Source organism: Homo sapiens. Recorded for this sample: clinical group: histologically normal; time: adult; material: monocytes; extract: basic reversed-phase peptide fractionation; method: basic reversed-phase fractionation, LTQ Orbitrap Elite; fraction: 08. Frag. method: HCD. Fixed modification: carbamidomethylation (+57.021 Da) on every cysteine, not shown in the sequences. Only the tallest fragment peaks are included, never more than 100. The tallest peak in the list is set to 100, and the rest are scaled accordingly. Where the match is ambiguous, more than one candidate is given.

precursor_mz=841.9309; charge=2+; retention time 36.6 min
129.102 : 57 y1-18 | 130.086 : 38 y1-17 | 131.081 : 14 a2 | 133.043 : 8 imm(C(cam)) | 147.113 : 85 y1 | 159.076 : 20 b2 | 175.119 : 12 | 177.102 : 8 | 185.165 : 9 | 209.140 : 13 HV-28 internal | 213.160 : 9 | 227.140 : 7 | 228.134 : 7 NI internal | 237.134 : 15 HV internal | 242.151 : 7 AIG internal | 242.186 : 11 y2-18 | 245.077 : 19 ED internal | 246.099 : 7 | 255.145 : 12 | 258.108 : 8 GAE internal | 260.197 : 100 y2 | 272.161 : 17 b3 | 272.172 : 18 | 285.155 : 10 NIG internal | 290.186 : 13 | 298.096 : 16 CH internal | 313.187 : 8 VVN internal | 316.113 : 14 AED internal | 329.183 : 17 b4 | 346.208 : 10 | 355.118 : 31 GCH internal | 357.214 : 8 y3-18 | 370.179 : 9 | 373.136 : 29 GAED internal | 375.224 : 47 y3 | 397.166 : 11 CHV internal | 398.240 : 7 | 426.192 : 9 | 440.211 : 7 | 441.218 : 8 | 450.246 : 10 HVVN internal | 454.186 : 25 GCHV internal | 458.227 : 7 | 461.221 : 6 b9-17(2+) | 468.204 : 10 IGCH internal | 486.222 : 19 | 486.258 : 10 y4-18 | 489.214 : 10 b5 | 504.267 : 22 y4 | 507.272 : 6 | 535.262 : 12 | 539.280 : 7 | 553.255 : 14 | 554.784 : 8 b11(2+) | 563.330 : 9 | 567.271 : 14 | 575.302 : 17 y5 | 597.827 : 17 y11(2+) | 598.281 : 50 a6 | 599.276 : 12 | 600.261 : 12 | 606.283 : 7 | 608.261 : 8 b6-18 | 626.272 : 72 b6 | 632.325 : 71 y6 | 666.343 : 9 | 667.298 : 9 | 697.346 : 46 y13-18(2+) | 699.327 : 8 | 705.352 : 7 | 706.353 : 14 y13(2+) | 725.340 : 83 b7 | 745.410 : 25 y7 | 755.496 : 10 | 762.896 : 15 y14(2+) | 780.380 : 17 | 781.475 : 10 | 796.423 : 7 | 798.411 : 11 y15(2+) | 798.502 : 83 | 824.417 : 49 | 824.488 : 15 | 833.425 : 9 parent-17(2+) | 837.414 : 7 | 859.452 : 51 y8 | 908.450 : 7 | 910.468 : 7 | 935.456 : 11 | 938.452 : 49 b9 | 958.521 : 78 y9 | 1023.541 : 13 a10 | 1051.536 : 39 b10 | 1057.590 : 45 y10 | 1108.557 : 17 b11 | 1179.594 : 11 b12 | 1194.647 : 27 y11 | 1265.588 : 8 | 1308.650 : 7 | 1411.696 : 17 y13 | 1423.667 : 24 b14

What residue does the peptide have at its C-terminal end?
That is lysine (K).

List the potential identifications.
SAIGCHVVNIGAEDLK
Estimated confidence: secure, 99%

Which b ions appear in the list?
b2, b3, b4, b5, b6, b7, b9, b10, b11, b12 and b14.

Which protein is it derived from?
Plastin-2 (LCP1, P13796), residues 202 to 217.